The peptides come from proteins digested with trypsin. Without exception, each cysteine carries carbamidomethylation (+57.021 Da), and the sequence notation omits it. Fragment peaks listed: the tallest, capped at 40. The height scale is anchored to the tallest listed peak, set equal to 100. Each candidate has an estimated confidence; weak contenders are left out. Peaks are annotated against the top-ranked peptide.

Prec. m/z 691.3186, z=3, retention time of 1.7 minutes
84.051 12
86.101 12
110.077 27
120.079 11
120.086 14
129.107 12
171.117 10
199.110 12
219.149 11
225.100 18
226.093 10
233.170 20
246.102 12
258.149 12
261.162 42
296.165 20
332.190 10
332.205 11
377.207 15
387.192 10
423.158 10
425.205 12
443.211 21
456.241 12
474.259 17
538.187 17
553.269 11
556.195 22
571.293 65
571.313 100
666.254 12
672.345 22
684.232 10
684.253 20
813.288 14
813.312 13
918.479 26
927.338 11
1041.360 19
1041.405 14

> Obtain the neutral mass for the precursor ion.
With 1.00728 as the proton mass, (m/z − 1.00728) × 3 = 2070.934 Da.

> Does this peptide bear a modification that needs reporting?
None.

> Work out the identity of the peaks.
377.207 = y3+ +TEK | 474.259 = y4+ +P | 571.313 = y5+ +P | 672.345 = y6+ +T | 918.479 = y8+ +FV | 225.100 = b2+ +HS | 556.195 = b5+ +SED | 684.253 = b6+ +Q | 813.312 = b7+ +E | 927.338 = b8+ +N | 1041.405 = b9+ +N | 258.149 = y2-H2O+ | 456.241 = y4-H2O+ | 423.158 = b4-H2O+ | 538.187 = b5-H2O+ | 666.254 = b6-H2O+ | 171.117 = internal-TP-CO | 199.110 = internal-TP | 233.170 = internal-LF-CO | 261.162 = internal-LF | 296.165 = internal-TPP | 425.205 = internal-PPTE | 120.079 = imm. F

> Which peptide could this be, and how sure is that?
#1 HSSEDQENNLFVTPPTEK (high, 99%)

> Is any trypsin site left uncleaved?
No.

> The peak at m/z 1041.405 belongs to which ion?
It is b9+ at m/z 1041.405: the first 9 residues (HSSEDQENN), charge 1+.

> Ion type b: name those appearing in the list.
b2, b5, b6, b7, b8 and b9.